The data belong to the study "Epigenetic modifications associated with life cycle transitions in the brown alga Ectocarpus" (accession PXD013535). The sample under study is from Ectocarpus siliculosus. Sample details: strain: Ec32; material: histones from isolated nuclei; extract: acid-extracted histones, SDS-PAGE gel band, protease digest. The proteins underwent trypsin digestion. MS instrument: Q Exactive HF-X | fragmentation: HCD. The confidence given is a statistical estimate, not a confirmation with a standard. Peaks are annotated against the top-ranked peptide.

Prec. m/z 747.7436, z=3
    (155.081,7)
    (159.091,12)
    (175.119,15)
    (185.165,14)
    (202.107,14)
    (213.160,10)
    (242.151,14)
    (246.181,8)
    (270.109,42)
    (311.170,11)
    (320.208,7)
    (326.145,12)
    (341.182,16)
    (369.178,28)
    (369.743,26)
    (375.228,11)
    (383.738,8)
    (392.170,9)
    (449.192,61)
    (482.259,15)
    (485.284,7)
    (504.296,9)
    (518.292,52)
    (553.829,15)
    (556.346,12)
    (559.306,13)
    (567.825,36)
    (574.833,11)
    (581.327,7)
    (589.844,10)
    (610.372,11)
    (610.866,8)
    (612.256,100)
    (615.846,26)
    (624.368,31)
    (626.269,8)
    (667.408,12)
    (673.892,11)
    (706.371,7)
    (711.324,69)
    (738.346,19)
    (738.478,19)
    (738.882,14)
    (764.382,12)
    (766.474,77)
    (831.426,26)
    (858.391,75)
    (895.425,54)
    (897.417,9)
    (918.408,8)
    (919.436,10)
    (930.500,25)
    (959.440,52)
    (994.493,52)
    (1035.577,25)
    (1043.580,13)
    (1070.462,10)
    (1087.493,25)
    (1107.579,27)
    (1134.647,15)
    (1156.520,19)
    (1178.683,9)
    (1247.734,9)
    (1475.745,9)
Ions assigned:
W immonium	159.091
y2	246.181
internal PGD	270.109
internal VPGD	369.178
b6-NH3^2	375.228
b6^2	383.738
internal PGDVL	482.259
b9^2	518.292
b10-NH3^2	559.306
b10^2	567.825
internal PGDVLV	581.327
b11-NH3^2	615.846
b11^2	624.368
b5	667.408
b12^2	673.892
a6	738.478
y6	764.382
b6	766.474
y7-CH4SO	831.426
y7	895.425
y8-CH4SO	930.500
y8	994.493
b9	1035.577
y9-CH4SO	1043.580
y9	1107.579
b10	1134.647
b11	1247.734
y13	1475.745
Best match: WRKPVVPGDVLVMEM[+15.9949]ELVK
P(correct): 0.85
PTMs: oxidation on M15
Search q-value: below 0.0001
From protein: Beta-hydroxyacyl-ACP dehydratase (Esi_0309_0028, D7FWP0)
Location: 179-197
Taxon: Ectocarpus siliculosus